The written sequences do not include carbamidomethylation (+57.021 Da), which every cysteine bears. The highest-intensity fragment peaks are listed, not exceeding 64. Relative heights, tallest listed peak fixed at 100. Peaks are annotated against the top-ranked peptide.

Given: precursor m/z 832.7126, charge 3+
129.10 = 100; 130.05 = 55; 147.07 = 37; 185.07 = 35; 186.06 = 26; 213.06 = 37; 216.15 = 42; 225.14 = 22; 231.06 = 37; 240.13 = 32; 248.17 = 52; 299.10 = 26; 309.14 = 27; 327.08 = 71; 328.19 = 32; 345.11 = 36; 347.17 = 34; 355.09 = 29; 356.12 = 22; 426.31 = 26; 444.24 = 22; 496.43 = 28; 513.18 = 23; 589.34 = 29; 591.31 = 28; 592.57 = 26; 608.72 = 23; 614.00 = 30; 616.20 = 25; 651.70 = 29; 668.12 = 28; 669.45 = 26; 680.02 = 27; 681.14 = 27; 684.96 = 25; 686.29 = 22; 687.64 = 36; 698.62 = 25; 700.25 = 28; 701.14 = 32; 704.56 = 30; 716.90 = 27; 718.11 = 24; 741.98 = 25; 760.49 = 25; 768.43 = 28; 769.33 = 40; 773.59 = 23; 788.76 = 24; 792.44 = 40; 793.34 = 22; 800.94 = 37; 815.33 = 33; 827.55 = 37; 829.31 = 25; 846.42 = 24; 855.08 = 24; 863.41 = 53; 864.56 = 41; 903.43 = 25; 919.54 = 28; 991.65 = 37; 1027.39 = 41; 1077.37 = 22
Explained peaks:
mz,ion
147.07,y(1)
248.17,y(2)
347.17,y(3)
591.31,y(5)
792.44,y(7)
863.41,y(8)
991.65,y(9)
496.43,y(9)²⁺
855.08,y(15)²⁺
919.54,y(16)²⁺
1027.39,y(18)²⁺
231.06,b(2)
345.11,b(3)
903.43,b(8)
129.10,y(1)-H2O
213.06,b(2)-H2O
327.08,b(3)-H2O
513.18,b(5)-H2O
444.24,b(4) or y(4)-H2O
793.34,y(7) isotope
Ranking:
1) ETNVSKEDTDQEEKASNEDVTK, 99%
Mods: none | Formula: C99H162N28O47 | Theoretical neutral mass: 2495.1147 Da | Precursor error: +0.5 ppm | Explained intensity: 38% | Cleavages seen: 13 of 21 | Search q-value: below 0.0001 | Taxon: Mus musculus | Observed mass: 2495.116 Da

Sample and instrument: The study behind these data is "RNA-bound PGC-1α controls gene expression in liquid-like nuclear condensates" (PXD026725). Sample origin: Mus musculus. Digestion: trypsin. Fragment tolerance: 0.5 m/z.